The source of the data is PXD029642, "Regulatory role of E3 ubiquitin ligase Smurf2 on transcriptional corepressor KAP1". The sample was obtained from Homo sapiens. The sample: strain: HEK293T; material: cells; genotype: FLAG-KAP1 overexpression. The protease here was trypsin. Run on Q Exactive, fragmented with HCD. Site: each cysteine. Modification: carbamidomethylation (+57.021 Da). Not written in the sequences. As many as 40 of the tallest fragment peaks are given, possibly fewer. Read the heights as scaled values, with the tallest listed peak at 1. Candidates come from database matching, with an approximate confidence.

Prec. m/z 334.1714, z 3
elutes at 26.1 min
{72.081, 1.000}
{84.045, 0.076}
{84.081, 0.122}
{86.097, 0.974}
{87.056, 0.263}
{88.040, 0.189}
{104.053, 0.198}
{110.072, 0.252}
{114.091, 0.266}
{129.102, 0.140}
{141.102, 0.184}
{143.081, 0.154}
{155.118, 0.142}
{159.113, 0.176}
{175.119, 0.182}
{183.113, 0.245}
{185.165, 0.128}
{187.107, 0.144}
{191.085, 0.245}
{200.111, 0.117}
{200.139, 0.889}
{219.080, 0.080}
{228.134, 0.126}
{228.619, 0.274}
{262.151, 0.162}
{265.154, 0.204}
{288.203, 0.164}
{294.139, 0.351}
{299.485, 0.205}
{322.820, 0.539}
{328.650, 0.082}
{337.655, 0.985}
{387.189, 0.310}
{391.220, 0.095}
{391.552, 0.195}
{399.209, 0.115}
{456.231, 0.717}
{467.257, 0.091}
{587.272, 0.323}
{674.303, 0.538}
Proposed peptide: NLVSMGHSR
Confidence in the match: firm
Modifications: none
Molecular formula: C40H69N15O13S
Calculated mass: 999.4920 Da
Precursor error: +0.4 ppm
Intensity explained: 73%
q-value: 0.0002
Neutral mass: 999.492 Da
Assigned peaks: imm V (72.081), imm L/I (86.097), a1 (87.056), imm M (104.053), imm H (110.072), VS-28 internal (159.113), y1 (175.119), VS internal (187.107), SM-28 internal (191.085), y3^2+ (200.111), a2 (200.139), SM internal (219.080), b2 (228.134), y4^2+ (228.619), y2 (262.151), y5^2+ (294.139), y6-18^2+ (328.650), y6^2+ (337.655), y7^2+ (387.189), y3 (399.209), y4 (456.231), y5 (587.272), y6 (674.303)